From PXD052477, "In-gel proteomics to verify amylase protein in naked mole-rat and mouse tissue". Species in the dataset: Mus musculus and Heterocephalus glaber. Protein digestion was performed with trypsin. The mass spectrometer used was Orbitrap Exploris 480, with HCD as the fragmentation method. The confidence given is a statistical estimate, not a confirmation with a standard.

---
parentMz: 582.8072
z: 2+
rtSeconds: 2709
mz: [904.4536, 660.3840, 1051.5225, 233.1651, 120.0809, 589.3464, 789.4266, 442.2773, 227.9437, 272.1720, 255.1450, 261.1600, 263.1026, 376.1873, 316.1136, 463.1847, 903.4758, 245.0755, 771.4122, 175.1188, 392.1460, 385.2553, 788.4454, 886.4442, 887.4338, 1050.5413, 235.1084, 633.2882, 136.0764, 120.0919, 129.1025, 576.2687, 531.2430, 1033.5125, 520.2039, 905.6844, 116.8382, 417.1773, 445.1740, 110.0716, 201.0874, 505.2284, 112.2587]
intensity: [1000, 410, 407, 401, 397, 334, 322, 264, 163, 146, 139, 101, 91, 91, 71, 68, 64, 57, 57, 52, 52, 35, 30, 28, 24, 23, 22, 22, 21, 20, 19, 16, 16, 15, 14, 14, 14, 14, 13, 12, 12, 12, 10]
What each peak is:
mz,ion
904.4536,y8
660.3840,y6
1051.5225,y9
233.1651,a2
120.0809,imm F
589.3464,y5
789.4266,y7
442.2773,y4
272.1720,y2
255.1450,y2-NH3
261.1600,b2
263.1026,int FD
376.1873,b3
316.1136,int DQ(deam)A
463.1847,int FDQ(deam)A
245.0755,int DQ(deam)
175.1188,y1
392.1460,int FDQ(deam)
385.2553,y3
886.4442,y8-H2O
887.4338,y8-NH3
235.1084,int FD-CO
576.2687,b5
1033.5125,y9-H2O
201.0874,int Q(deam)A
505.2284,b4
Peptide matches:
* IFDQ(deam)AFGLPR: 99%
Elemental formula: C55H81N13O15 | Calculated monoisotopic mass: 1163.5975 Da | Explained intensity: 90% | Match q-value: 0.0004 | Observed mass: 1163.600 Da | Order not fixed by the main ion series: none